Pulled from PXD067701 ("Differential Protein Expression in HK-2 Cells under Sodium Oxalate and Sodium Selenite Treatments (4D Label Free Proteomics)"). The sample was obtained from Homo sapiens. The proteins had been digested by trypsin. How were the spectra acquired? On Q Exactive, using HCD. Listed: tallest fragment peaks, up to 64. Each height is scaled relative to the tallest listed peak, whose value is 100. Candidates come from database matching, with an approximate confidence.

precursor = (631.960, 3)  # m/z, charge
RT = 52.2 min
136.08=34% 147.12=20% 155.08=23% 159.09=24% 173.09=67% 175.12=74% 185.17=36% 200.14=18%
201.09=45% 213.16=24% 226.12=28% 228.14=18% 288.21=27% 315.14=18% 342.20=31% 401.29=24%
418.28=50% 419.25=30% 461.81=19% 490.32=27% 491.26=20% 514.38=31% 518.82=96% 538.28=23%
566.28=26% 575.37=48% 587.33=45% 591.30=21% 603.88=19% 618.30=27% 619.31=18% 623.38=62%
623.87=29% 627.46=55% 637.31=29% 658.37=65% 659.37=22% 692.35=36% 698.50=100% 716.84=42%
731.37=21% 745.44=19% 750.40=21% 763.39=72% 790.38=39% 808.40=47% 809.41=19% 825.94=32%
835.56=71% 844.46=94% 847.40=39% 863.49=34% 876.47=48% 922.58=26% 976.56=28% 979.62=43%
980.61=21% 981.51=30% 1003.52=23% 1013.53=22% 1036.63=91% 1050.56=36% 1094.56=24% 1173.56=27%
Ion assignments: y1 = 175.12, y2 = 288.21, y3 = 419.25, y5 = 591.30, y6 = 692.35, y7 = 763.39, y8 = 876.47, y9 = 1013.53, y10 = 1173.56, y12++ = 716.84, y13++ = 790.38, y14++ = 847.40, b2 = 201.09, b3 = 315.14, a2 = 173.09
Assignment: AENFC(cam)VC(cam)HLATGDMLR - 99%
Calculated monoisotopic mass: 1892.8332 Da
Bond coverage: 12 of 15
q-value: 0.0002
Protein's organism: Homo sapiens
Specificity: one end was not made by the enzyme